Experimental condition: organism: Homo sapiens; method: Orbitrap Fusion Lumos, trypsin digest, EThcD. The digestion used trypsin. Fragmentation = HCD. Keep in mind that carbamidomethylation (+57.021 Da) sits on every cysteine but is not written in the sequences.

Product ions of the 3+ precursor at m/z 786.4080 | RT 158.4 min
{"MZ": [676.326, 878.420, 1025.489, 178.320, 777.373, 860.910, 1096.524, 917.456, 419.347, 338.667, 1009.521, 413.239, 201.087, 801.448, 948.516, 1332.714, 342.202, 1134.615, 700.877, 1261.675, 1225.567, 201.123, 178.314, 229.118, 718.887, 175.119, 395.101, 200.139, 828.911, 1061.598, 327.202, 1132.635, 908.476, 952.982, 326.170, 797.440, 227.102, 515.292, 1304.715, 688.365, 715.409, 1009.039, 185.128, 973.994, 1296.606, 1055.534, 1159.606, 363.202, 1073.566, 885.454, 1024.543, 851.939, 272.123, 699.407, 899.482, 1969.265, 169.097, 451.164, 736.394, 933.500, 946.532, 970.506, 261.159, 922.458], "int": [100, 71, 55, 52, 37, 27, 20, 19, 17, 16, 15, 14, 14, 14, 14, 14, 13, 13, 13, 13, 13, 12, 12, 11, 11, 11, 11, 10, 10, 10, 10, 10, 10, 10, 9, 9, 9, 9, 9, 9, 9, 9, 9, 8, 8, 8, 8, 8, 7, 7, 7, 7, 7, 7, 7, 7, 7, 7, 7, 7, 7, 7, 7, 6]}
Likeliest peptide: AKYPEVIFLAEAFTTPAMMAR
Posterior probability: 99%
Modified residues: none; Chemical formula: C109H169N25O29S2; Precursor error: +2.6 ppm; Cleavages seen: 13 of 20; Neutral mass: 2356.202 Da; Residues whose order the peaks leave open: A1-K2, P4-V6, P16-A20
Ions assigned:
mz,ion
169.10,internal PA
175.12,y1
185.13,internal LA
200.14,b2
201.09,internal AE
201.12,internal EV-CO
227.10,internal PE
229.12,internal EV
261.16,internal IF
272.12,internal AEA
326.17,internal PEV
338.67,y6^2
342.20,internal EVI
363.20,b3
676.33,y6
688.37,b6
699.41,internal PEVIFL
777.37,y7
801.45,b7
878.42,y8
948.52,b8
1025.49,y9
1061.60,b9
1096.52,y10
1132.64,b10
1225.57,y11
1261.68,b11
1296.61,y12
1304.72,a12
1332.71,b12